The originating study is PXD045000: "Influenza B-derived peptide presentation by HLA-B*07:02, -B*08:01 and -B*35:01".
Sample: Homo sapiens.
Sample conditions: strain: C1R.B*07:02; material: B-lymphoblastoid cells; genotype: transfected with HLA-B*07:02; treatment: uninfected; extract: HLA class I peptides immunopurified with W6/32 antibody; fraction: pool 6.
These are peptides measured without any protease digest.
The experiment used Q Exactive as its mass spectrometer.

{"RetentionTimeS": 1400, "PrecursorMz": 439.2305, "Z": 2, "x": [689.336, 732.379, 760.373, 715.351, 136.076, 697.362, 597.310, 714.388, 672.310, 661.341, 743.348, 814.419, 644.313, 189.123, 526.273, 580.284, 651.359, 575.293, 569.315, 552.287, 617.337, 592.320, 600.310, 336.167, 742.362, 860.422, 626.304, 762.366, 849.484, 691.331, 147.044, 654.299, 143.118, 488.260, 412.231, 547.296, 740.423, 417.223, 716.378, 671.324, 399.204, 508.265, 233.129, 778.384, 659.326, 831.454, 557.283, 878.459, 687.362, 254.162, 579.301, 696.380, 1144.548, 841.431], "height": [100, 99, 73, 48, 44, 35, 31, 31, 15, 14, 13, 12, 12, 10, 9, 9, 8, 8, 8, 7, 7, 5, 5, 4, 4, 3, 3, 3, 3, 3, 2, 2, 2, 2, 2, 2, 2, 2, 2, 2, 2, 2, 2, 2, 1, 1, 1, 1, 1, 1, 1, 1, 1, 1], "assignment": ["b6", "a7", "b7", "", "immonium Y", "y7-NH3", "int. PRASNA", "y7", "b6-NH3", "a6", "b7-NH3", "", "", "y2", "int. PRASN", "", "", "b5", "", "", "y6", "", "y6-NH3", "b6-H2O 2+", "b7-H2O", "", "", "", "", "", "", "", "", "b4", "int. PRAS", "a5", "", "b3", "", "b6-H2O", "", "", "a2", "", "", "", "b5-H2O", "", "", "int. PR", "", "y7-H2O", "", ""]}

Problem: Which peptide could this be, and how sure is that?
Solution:
#1 YPRASNAV	very strong

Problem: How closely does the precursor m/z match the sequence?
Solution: Calculated m/z: 439.2300; error: +1.2 ppm.

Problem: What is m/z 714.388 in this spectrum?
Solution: The ion observed at m/z 714.388 is y7. It represents the last 7 residues (PRASNAV), charge 1+.

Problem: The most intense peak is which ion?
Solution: The ion b6 accounts for m/z 689.336: the first 6 residues (YPRASN), charge 1+.